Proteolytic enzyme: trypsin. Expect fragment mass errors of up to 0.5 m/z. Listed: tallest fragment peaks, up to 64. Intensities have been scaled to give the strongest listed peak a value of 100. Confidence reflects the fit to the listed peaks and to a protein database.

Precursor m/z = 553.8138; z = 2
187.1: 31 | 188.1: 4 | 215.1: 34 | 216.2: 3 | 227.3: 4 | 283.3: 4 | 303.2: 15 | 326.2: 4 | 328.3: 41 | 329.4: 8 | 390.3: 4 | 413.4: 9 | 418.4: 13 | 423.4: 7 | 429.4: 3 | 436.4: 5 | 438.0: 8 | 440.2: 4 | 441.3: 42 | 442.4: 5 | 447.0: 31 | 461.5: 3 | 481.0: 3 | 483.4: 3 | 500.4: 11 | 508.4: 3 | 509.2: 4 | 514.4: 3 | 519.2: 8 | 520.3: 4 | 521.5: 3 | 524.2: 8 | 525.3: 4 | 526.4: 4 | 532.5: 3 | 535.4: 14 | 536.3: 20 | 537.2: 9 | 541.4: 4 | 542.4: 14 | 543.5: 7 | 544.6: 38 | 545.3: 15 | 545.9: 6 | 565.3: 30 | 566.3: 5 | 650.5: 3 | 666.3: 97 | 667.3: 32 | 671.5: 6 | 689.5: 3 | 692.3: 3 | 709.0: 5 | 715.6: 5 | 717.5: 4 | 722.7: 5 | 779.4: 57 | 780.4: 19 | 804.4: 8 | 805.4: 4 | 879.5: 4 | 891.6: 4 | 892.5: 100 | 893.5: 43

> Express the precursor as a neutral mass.
1105.613 Da. Working: subtract the proton mass 1.00728 from the m/z, then multiply by 2.

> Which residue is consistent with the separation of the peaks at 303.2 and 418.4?
A residue mass of 115.0, that of aspartate (D), matches the observed gap of 115.2.

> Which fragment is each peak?
mz,ion
303.2,y2+ +QR
418.4,y3+ +D
565.3,y4+ +F
666.3,y5+ +T
779.4,y6+ +I
892.5,y7+ +L
447.0,y7++
215.1,b2+ +TI
328.3,b3+ +L
441.3,b4+ +I
542.4,b5+ +T
689.5,b6+ +F
804.4,b7+ +D
423.4,b4-H2O+
524.2,b5-H2O+
671.5,b6-H2O+
187.1,a2+
514.4,a5+
544.6,p-H2O++
442.4,b4+ iso1
566.3,y4+ iso1
667.3,y5+ iso1
780.4,y6+ iso1
805.4,b7+ iso1
893.5,y7+ iso1

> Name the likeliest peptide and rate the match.
1. TILITFDQR 99%